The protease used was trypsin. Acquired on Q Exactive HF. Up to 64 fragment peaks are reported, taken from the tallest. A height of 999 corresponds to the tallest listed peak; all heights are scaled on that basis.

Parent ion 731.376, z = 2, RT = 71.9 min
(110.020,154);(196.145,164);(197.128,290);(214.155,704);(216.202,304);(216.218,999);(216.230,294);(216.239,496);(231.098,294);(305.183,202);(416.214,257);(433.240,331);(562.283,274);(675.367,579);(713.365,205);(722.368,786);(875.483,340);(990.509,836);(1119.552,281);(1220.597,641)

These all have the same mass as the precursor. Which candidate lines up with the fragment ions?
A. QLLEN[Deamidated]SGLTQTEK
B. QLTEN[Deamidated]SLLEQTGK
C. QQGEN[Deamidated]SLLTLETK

B. Matched b and y ion counts: 1 for A, 8 for B and 0 for C.

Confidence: 99%
What each peak is: a2 (214.155); internal TE (231.098); y3 (305.183); y4-NH3 (416.214); y4 (433.240); y5 (562.283); y6 (675.367); prec-H2O^2 (722.368); y8 (875.483); y9 (990.509); y10 (1119.552); y11 (1220.597)